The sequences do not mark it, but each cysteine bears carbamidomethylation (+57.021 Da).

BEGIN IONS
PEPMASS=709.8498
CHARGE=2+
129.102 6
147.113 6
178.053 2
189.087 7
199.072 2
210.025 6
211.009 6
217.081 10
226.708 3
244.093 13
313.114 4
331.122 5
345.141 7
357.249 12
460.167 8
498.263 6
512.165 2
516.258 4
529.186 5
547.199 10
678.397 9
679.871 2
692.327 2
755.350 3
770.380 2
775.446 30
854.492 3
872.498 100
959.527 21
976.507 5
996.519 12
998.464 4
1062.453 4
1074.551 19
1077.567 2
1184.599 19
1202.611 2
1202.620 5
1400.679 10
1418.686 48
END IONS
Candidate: SEQDSPPPSHPLK
P(correct): 99%
Elemental formula: C61H95N17O22
Calculated mass: 1417.6838 Da
Intensity explained: 84%
Bond coverage: 8 of 12
Precursor neutral mass: 1417.685 Da
Termini: one end was not made by the enzyme
Order not shown by the fragments: S1-E2, P8-H10, P11-L12
Marked peaks: 147.113 = y1 | 357.249 = y3 | 678.397 = y6 | 775.446 = y7 | 872.498 = y8 | 959.527 = y9 | 1074.551 = y10 | 1202.620 = y11 | 217.081 = b2 | 345.141 = b3 | 460.167 = b4 | 547.199 = b5 | 1062.453 = b10 | 129.102 = y1-H2O | 854.492 = y8-H2O | 1184.599 = y11-H2O | 199.072 = b2-H2O | 529.186 = b5-H2O | 189.087 = a2 | 1418.686 = parent | 244.093 = internal QD | 313.114 = internal QDS-H2O | 331.122 = internal QDS | 516.258 = internal PPPSH

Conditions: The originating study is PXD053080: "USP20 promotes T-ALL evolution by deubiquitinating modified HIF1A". Species sampled: Homo sapiens. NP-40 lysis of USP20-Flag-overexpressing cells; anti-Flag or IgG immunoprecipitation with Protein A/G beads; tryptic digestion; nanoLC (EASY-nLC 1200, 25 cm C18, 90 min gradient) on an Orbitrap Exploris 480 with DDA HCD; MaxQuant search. Recorded for this sample: material: cell lysate immunoprecipitate; genotype: USP20-Flag overexpression; treatment: anti-Flag (USP20-Flag) pull-down. Proteolysis: trypsin. Analysis was carried out on Orbitrap Exploris 480. Where isotope peaks gave a fragment's charge, it was converted to its singly charged m/z.